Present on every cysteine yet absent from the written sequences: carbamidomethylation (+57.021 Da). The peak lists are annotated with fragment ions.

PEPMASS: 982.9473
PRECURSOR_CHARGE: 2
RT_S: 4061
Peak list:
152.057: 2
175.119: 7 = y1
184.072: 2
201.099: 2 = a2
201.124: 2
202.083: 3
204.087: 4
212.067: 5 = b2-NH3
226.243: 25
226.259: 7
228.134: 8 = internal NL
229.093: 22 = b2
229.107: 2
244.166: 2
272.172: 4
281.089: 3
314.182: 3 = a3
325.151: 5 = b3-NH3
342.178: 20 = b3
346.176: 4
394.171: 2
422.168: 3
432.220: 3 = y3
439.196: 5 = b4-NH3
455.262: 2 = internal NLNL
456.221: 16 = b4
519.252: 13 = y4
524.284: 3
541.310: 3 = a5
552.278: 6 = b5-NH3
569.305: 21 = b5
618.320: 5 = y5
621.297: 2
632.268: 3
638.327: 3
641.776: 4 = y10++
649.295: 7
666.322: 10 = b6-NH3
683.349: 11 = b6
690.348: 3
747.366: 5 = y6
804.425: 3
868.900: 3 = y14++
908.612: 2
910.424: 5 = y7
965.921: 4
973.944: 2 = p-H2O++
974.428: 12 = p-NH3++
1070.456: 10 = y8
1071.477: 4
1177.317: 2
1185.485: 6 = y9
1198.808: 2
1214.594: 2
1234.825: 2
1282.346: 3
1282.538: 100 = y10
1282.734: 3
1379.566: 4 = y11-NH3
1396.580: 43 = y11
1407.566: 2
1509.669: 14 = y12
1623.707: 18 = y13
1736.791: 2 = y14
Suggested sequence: NNLNLNPDCYEVSQER
Assignment confidence: very strong
Elemental formula: C80H125N25O31S | Calculated monoisotopic mass: 1963.8694 Da | Precursor mass error: +5.4 ppm | Bond coverage: 13 of 15 | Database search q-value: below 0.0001

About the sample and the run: Sampled organism(s): Arabidopsis thaliana. Peptides were generated by digestion with trypsin. Fragmentation by HCD; spectra measured on Q Exactive.